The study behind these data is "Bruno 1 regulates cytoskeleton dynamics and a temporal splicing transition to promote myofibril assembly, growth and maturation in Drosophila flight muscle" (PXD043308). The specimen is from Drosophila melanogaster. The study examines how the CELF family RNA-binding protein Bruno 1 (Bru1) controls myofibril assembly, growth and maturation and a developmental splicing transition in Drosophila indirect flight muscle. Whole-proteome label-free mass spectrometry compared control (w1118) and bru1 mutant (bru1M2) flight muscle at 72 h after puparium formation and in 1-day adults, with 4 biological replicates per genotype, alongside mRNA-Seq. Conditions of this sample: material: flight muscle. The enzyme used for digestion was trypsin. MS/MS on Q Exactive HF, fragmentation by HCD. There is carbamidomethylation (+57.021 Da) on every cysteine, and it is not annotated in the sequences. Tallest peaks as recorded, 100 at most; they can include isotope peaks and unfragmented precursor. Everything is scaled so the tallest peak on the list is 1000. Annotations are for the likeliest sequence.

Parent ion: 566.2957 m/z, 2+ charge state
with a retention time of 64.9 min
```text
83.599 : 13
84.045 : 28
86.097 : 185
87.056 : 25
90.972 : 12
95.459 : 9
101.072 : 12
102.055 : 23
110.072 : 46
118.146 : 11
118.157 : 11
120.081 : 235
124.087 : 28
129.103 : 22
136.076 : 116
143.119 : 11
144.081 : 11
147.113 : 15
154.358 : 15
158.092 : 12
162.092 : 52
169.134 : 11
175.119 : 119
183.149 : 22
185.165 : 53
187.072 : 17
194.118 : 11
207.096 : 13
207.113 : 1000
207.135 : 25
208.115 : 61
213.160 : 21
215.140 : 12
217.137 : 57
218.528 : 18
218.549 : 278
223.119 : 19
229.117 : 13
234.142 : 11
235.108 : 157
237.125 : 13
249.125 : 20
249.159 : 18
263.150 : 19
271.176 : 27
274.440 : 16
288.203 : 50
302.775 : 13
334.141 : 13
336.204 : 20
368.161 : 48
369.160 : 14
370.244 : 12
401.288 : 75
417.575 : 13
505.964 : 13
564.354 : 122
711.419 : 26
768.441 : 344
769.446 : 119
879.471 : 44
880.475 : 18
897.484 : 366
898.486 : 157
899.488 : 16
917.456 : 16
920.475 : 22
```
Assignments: 84.05 is Imm-E-H2O, 86.10 is Imm-L/I, 102.06 is Imm-E, 120.08 is Imm-F, 136.08 is Imm-Y, 158.09 is y_1-NH3, 175.12 is y_1, 187.07 is internal-EG, 207.11 is a_2, 208.12 is a_2 13C, 235.11 is b_2, 271.18 is y_2-NH3, 288.20 is y_2, 334.14 is internal-FEG, 368.16 is internal-GFY, 369.16 is internal-GFY 13C, 401.29 is y_3, 564.35 is y_4, 711.42 is y_5, 768.44 is y_6, 769.45 is y_6 13C, 879.47 is y_7-H2O, 880.48 is y_7-H2O 13C, 897.48 is y_7, 898.49 is y_7 13C, 899.49 is y_7 13C2
Call: SFEGFYLLR
Posterior probability: 99%
Modified residues: none; Chemical formula: C55H78N12O14; Precursor error: +0.7 ppm; Bonds covered: 7 of 8; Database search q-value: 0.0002; Protein: SD07787p (Mipep, Q8T8Q1); Protein positions: 55-63; Taxon: Drosophila melanogaster